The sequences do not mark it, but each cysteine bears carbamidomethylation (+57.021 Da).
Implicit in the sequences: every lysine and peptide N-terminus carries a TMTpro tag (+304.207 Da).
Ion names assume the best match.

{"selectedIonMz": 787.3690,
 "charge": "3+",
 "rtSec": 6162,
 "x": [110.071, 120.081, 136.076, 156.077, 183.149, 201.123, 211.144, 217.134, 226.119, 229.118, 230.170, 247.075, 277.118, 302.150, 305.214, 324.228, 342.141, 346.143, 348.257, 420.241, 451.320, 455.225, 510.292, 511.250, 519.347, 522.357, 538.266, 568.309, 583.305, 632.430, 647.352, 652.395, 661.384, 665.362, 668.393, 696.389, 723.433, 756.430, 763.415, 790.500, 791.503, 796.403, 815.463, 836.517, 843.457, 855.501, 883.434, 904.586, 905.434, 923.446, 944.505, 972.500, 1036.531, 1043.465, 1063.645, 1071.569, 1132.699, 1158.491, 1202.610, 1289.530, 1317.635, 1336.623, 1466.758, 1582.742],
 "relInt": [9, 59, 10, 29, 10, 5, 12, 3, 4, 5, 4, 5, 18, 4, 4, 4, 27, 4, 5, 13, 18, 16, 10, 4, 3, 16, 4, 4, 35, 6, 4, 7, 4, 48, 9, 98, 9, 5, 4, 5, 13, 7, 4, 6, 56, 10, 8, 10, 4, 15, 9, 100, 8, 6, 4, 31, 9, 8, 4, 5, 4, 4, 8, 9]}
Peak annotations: 156.08 = y1, 342.14 = y3, 455.23 = y4, 568.31 = y5, 665.36 = y6, 796.40 = y7, 883.43 = y8, 1043.47 = y9, 1158.49 = y10, 1289.53 = y11, 420.24 = b1, 583.31 = b2, 696.39 = b3, 843.46 = b4, 972.50 = b5, 1071.57 = b6, 1202.61 = b7, 1317.64 = b8, 647.35 = y6-H2O, 668.39 = a3, 815.46 = a4, 944.51 = a5, 183.15 = int PL-CO, 201.12 = int EV-CO, 211.14 = int PL, 229.12 = int EV, 247.08 = int MD, 277.12 = int FE, 324.23 = int PLI, 346.14 = int VMD, 510.29 = int PLIGE, 110.07 = imm. H, 120.08 = imm. F, 136.08 = imm. Y, 305.21 = cleaved tag
ID: DYIFEVMDCSMPLIGEH (0.99)
Elemental formula: C98[13C]7H159N21[15N]2O32S3
Precursor mass error: -0.3 ppm
Intensity explained: 77%
Cleavages seen: 15 of 16
Protein match: Synapsin-2 (Syn2, Q63537)
Protein positions: 383-399

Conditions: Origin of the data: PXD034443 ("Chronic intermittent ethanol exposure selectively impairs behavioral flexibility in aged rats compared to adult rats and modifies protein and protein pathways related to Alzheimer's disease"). Sample organism: Rattus norvegicus. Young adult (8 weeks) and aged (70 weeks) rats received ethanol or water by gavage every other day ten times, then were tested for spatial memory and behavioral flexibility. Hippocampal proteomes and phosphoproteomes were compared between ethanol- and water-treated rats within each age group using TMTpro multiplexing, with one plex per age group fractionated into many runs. Sample conditions: material: hippocampus; time: young adult (8 weeks old at start); tmt mix: ethanol gavage and water gavage rats; fraction: 22. Digestion was done with trypsin. Measurements were performed with Q Exactive HF as the instrument.